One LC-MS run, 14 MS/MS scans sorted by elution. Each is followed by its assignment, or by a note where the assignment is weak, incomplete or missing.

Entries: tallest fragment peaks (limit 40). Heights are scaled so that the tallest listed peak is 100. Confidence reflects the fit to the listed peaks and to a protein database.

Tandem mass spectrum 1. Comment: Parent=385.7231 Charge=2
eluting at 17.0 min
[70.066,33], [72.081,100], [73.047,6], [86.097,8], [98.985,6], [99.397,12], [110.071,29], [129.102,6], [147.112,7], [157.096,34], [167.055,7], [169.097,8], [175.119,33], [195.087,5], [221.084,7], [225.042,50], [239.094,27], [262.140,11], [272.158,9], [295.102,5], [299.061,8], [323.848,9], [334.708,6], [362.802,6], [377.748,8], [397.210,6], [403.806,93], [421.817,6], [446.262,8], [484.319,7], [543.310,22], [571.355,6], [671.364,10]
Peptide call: VGAPALDK (probable)
Molecular formula: C34H59N9O11 | Bonds covered: 6 of 7 | Precursor neutral mass: 769.432 Da | Stretches of unproven order: A5-L6
Ions assigned: {"y_1": 147.112, "y_2": 262.140, "y_4": 446.262, "y_5": 543.310, "y_5++": 272.158, "y_7": 671.364, "b_2": 157.096, "a_2": 129.102, "internal AP": 169.097, "immonium P": 70.066, "immonium V": 72.081, "immonium L/I": 86.097}

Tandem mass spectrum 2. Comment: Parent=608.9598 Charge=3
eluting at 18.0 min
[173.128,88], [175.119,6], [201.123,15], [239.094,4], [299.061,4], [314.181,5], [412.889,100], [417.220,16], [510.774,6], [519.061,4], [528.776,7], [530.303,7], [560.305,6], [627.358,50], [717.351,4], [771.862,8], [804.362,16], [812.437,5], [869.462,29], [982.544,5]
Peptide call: no confident match
Precursor neutral mass: 1823.858 Da

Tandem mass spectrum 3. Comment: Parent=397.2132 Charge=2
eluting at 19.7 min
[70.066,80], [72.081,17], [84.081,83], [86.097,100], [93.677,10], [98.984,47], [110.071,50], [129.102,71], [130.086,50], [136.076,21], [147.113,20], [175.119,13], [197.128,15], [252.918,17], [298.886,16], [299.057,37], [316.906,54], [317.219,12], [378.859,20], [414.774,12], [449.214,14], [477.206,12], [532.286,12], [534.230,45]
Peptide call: no confident match
Precursor neutral mass: 792.412 Da

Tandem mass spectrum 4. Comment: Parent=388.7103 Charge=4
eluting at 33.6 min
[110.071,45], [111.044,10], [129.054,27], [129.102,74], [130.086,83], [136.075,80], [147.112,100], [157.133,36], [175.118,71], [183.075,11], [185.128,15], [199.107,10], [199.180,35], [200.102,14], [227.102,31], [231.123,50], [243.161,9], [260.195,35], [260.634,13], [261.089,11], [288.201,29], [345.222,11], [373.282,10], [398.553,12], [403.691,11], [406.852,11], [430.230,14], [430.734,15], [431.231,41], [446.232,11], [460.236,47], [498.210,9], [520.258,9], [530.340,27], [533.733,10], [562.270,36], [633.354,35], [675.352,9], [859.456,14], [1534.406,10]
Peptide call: LAQDKHPEMELIK (probable)
Molecular formula: C68H114N18O21S | Bonds covered: 6 of 12 | Precursor neutral mass: 1550.812 Da | Stretches of unproven order: L1-A2, Q3-H6, P7-E8, M9-E10
Ions assigned: {"y_1": 147.112, "y_2": 260.195, "y_3": 373.282, "y_5": 633.354, "y_7": 859.456, "y_7++": 430.230, "b_2": 185.128, "b_8++": 460.236, "y_1-H2O": 129.102, "y_1-NH3": 130.086, "b_6-H2O": 675.352, "a_2": 157.133, "immonium H": 110.071, "y_7++ isotope": 430.734}

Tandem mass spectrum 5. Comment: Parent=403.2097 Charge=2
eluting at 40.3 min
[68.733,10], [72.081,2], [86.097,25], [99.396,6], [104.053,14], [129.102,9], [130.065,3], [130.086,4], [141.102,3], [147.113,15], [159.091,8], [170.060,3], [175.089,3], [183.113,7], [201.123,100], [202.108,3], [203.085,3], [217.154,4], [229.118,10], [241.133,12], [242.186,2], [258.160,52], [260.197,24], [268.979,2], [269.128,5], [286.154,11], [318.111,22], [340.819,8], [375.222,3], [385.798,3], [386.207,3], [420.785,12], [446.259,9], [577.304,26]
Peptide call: DLMADLK (probable)
Molecular formula: C34H60N8O12S | Bonds covered: 5 of 6 | Precursor neutral mass: 804.405 Da | Stretches of unproven order: D1-L2
Ions assigned: {"y_1": 147.113, "y_2": 260.197, "y_3": 375.222, "y_4": 446.259, "y_5": 577.304, "b_2": 229.118, "y_1-H2O": 129.102, "y_1-NH3": 130.086, "y_2-H2O": 242.186, "a_2": 201.123, "internal MA-CO": 175.089, "internal MA": 203.085, "internal MAD": 318.111, "immonium L/I": 86.097, "immonium M": 104.053}

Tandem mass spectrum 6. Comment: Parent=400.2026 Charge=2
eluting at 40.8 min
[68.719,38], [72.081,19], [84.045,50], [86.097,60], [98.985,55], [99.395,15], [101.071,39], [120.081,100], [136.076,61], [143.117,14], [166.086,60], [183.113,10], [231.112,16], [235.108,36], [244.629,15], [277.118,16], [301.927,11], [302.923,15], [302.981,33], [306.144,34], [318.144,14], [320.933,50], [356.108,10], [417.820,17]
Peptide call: unassigned
Precursor neutral mass: 798.391 Da

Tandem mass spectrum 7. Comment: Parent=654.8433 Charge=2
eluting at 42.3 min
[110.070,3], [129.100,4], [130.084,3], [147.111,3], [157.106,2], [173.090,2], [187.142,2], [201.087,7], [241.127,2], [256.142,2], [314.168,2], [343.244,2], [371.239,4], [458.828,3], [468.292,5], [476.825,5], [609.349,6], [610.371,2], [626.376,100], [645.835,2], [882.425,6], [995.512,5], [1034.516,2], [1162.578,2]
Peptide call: AELLPGYSPSFK (favoured)
Precursor neutral mass: 1307.672 Da
Ions assigned: {"y_1": 147.111, "y_8": 882.425, "y_9": 995.512, "b_2": 201.087, "b_3": 314.168, "b_11": 1162.578, "y_1-H2O": 129.100, "y_1-NH3": 130.084, "a_2": 173.090, "p-H2O++": 645.835}

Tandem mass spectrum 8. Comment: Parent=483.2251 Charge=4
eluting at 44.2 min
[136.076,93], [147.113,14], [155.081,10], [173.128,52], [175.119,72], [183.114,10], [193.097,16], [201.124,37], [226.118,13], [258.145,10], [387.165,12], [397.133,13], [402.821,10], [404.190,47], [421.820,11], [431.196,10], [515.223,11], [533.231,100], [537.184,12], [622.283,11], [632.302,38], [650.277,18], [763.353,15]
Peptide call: no confident match
Precursor neutral mass: 1928.871 Da

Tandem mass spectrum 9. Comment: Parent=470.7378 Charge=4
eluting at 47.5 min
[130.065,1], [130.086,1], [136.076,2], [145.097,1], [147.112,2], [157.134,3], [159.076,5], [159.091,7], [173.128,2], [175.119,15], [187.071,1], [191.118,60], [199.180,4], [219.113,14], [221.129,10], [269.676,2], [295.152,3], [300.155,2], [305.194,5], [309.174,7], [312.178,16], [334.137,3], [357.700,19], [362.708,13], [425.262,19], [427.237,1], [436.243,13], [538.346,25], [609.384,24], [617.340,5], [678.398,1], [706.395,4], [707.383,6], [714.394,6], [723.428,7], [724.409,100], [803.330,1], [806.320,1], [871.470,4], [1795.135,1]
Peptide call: no peptide assigned
Precursor neutral mass: 1878.922 Da

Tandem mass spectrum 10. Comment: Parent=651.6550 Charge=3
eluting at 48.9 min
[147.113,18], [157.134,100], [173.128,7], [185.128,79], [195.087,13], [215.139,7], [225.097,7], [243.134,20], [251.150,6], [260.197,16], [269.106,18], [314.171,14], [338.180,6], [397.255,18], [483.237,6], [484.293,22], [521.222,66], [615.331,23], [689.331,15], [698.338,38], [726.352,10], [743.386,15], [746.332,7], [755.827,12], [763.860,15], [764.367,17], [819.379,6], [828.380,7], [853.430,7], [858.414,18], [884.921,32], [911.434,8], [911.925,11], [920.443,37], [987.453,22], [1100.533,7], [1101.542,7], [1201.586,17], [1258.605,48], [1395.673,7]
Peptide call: IAIEMHGTLEDQMSHLK (secure)
Molecular formula: C83H137N23O27S2 | Bonds covered: 16 of 16 | Precursor neutral mass: 1951.943 Da | Stretches of unproven order: none
Ions assigned: {"y_1": 147.113, "y_2": 260.197, "y_3": 397.255, "y_4": 484.293, "y_5": 615.331, "y_6": 743.386, "y_7": 858.414, "y_8": 987.453, "y_9": 1100.533, "y_10": 1201.586, "y_11": 1258.605, "y_12": 1395.673, "y_12++": 698.338, "y_13++": 763.860, "y_14++": 828.380, "y_15++": 884.921, "y_16++": 920.443, "b_2": 185.128, "b_8": 853.430, "y_6-NH3": 726.352, "y_12-H2O++": 689.331, "y_14-H2O++": 819.379, "y_16-H2O++": 911.434, "y_16-NH3++": 911.925, "a_2": 157.134, "internal HG": 195.087, "internal TL": 215.139, "internal SH": 225.097, "internal IE": 243.134, "internal HL": 251.150, "internal MH": 269.106, "internal AIE": 314.171, "internal SHL": 338.180, "y_13++ isotope": 764.367, "y_9 isotope": 1101.542}

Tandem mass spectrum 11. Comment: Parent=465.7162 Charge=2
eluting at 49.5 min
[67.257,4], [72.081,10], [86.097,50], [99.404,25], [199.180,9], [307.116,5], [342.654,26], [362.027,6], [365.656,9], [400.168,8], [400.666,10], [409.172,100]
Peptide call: STYGLDM(+15.99)K (uncertain)
Precursor neutral mass: 929.418 Da
Ions assigned: {"b_4": 409.172, "immonium L/I": 86.097}

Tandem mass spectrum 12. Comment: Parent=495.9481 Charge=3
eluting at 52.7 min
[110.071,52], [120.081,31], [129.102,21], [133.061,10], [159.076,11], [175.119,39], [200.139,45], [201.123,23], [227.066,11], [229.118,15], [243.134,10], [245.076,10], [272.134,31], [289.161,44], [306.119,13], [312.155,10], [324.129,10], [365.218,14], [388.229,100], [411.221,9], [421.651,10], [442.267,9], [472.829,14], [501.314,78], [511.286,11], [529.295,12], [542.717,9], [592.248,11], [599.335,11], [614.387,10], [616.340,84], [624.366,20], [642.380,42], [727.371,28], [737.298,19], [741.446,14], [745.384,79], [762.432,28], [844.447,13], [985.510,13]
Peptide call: no reliable match
Precursor neutral mass: 1484.822 Da

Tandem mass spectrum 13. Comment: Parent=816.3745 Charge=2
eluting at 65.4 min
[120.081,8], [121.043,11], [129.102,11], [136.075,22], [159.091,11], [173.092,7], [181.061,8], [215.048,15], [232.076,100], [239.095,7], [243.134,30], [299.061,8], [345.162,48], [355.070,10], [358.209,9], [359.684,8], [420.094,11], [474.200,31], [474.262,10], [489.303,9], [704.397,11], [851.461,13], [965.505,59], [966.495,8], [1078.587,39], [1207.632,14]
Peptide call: KLFTSRECLCTDTD (outside chance)
Precursor neutral mass: 1630.734 Da
Ions assigned: {"b_8": 965.505, "b_9": 1078.587, "immonium F": 120.081}

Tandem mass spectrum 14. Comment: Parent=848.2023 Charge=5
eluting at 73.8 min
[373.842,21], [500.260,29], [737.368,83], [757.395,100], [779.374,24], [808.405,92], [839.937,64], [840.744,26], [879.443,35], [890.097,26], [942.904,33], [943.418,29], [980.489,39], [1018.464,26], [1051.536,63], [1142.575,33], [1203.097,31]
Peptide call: no confident match
Precursor neutral mass: 4235.975 Da

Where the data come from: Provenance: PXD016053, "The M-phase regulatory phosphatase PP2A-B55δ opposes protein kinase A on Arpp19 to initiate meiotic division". Organism of origin: Xenopus laevis. Proteins trypsin-digested overnight, desalted on ZipTip C18; nanoLC (50 cm PepMap C18, 98 min gradient) on Q Exactive Plus, full scan 70,000 resolution, HCD Top20 data-dependent MS/MS. Proteins were digested with trypsin. The measurements were made on Q Exactive Plus.